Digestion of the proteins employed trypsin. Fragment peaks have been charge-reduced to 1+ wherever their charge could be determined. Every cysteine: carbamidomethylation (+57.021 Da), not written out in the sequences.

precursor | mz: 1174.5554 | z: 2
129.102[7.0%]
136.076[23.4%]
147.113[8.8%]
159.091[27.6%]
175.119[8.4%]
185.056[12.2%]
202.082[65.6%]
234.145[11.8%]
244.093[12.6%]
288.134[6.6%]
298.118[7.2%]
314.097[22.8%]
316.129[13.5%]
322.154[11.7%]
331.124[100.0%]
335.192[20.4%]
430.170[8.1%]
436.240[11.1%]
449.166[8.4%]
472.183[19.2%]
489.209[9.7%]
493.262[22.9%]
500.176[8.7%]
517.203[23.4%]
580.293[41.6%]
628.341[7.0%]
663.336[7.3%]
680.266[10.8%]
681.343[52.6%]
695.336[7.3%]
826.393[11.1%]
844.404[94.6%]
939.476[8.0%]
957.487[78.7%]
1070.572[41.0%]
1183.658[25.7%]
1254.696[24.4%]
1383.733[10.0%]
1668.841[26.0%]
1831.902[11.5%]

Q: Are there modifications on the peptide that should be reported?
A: No, none.

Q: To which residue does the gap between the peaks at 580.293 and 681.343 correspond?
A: Observed 101.050, residue mass 101.048, matched to threonine (T).

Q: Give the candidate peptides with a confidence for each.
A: SNEWYGNNEALIIYTSGTTSK 0.99

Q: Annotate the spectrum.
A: 129.102 y1-18 | 136.076 Y immonium | 147.113 y1 | 159.091 W immonium | 185.056 b2-17 | 202.082 b2 | 234.145 y2 | 244.093 internal NE | 288.134 internal EW-28 | 298.118 internal EW-18 | 314.097 b3-17 | 316.129 internal EW | 331.124 b3 | 335.192 y3 | 430.170 internal NEW | 436.240 y4 | 489.209 a4 | 493.262 y5 | 500.176 b4-17 | 517.203 b4 | 580.293 y6 | 663.336 y7-18 | 680.266 b5 | 681.343 y7 | 826.393 y8-18 | 844.404 y8 | 939.476 y9-18 | 957.487 y9 | 1070.572 y10 | 1183.658 y11 | 1254.696 y12 | 1383.733 y13 | 1668.841 y16 | 1831.902 y17

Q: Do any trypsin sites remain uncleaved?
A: Missed sites: 0.